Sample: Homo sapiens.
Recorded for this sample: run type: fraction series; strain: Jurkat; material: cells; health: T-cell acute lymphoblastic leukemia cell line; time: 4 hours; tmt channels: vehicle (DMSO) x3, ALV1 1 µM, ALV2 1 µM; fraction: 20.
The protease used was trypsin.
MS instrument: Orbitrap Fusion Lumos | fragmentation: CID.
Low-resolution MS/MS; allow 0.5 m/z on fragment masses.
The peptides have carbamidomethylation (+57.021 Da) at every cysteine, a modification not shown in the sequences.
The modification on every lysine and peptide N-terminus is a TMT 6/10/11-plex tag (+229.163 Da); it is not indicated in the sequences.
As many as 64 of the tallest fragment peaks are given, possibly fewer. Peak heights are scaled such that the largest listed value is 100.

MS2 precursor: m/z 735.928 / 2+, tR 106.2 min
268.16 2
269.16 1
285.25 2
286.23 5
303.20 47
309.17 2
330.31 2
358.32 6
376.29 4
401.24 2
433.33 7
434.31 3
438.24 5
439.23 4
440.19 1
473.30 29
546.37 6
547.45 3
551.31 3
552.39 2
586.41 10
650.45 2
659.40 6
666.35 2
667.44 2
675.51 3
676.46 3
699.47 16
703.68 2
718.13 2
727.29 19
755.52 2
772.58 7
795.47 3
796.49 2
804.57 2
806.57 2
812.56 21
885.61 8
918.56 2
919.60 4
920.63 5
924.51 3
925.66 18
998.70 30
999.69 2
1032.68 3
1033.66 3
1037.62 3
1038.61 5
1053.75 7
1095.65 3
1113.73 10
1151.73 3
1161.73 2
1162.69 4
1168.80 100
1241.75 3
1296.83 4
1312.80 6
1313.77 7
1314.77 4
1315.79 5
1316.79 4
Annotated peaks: y(2) +QR 303.20; y(4) +QD 546.37; y(5) +L 659.40; y(6) +L 772.58; y(7) +L 885.61; y(8) +L 998.70; y(9) +D 1113.73; b(1) +Q 358.32; b(2) +D 473.30; b(3) +L 586.41; b(4) +L 699.47; b(5) +L 812.56; b(6) +L 925.66; b(7) +Q 1053.75; b(8) +D 1168.80; b(9) +Q 1296.83; y(2)-18 285.25; y(2)-17 286.23; y(3)-17 401.24; y(9)-18 1095.65; b(5)-17 795.47; b(8)-17 1151.73; prec-18^2 727.29; y(8)+i 999.69
Top candidate: QDLLLLQDQR
Match probability: 99%
Other possibilities: n/a
Modified residues: only the fixed ones | Elemental formula: C61[13C]4H112N17[15N]O20 | Monoisotopic mass: 1469.8405 Da | Matched intensity: 75% | Protein match: HAUS augmin-like complex subunit 5 (HAUS5, O94927) | Protein's organism: Homo sapiens | Precursor neutral mass: 1469.841 Da